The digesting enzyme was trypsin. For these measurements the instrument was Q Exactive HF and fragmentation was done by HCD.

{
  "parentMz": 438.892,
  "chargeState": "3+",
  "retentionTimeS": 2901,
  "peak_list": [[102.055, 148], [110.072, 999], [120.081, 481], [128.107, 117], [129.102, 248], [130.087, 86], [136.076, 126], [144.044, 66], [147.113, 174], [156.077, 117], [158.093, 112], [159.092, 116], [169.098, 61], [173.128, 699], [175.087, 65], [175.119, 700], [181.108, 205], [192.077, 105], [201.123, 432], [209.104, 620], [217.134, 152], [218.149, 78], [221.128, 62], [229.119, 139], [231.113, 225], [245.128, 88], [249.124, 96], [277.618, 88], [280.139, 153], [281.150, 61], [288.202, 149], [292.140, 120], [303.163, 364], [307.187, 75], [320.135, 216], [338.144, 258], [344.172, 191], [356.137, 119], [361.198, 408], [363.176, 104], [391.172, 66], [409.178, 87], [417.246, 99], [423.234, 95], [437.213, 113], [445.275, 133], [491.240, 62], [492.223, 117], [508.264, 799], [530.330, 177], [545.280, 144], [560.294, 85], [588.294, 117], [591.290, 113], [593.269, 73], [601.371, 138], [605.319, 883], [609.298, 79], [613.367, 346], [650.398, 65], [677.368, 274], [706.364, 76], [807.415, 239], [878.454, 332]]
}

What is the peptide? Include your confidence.
VEAHATTPFWR
Estimated confidence: high, 99%

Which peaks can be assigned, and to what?
110.072 [immonium H]; 605.319 [y4]; 508.264 [y3]; 175.119 [y1]; 209.104 [int. AH]; 120.081 [immonium F]; 201.123 [a2]; 361.198 [y2]; 303.163 [y4^2]; 878.454 [y7]; 338.144 [int. EAH]; 320.135 [int. EAH-H2O]; 181.108 [int. AH-CO]; 344.172 [y2-NH3]; 280.139 [int. AHA]; 217.134 [int. PF-CO]; 102.055 [immonium E]; 229.119 [b2]; 588.294 [y4-NH3]; 159.092 [immonium W]; 437.213 [b4]; 591.290 [b6-H2O]; 158.093 [y1-NH3]; 245.128 [int. PF]; 609.298 [b6]; 706.364 [y5]; 491.240 [y3-NH3]

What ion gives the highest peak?
Peak m/z 110.072 -> immonium H: the immonium ion of histidine.